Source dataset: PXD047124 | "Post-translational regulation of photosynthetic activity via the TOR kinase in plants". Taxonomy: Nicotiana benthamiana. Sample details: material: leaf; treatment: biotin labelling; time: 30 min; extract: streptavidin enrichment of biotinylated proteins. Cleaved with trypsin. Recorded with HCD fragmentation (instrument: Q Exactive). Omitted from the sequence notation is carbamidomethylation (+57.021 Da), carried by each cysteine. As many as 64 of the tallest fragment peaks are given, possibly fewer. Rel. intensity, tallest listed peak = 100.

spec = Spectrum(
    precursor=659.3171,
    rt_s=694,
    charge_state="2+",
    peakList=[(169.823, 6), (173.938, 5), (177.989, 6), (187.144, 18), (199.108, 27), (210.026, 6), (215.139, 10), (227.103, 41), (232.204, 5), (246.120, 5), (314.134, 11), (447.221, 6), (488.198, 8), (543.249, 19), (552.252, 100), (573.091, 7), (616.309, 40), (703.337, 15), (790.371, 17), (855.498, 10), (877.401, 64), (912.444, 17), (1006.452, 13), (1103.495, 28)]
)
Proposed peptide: LTPESSSPSNNGK
How sure: 0.99
Alternatives: none close
Chemical formula: C53H88N16O23
Theoretical neutral mass: 1316.6208 Da
Share of listed intensity explained: 85%
Backbone bonds with an ion: 6 of 12
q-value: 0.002
Measured neutral mass: 1316.620 Da
Residues whose order the peaks leave open: L1-T2, P8-K13
Peak assignments:
a2 187.144
internal TP 199.108
b2 215.139
internal PE 227.103
internal PES 314.134
internal PESSS 488.198
y11-18^2 543.249
y11^2 552.252
y6 616.309
y7 703.337
y8 790.371
y9 877.401
y10 1006.452
y11 1103.495